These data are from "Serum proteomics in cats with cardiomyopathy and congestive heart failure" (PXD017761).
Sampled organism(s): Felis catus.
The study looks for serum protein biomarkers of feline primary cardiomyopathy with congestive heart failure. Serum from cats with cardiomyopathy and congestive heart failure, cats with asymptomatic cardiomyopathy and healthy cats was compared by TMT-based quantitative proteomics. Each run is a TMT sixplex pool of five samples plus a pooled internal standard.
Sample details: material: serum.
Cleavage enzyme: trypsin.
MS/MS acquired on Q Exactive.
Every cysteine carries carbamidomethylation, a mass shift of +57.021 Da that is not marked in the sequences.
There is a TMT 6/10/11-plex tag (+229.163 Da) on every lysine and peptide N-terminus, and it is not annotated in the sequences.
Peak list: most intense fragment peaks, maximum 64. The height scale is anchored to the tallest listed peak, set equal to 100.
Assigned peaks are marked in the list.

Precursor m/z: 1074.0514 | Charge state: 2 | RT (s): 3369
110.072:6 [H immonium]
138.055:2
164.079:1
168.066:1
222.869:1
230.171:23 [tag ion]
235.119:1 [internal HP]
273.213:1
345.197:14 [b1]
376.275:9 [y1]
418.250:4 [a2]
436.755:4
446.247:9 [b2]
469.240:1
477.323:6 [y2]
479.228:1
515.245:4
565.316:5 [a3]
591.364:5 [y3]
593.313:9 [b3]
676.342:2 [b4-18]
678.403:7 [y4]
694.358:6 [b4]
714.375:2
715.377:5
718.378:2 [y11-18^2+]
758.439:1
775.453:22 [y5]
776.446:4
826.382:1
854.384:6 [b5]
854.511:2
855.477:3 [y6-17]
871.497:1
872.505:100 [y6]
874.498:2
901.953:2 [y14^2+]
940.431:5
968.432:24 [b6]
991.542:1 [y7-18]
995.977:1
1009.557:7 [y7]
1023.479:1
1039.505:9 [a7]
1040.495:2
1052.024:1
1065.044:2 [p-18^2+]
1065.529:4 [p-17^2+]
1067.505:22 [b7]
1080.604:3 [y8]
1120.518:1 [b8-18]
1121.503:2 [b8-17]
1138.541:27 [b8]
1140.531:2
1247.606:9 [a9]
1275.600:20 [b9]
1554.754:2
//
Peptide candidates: {"DTFTCNVAHPPSNTK": "high, 99%"}
PTMs: only the fixed ones
Chemical formula: C87[13C]8H149N23[15N]2O29S
Explained intensity: 88%
Bonds covered: 14 of 14
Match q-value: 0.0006
Precursor neutral mass: 2146.088 Da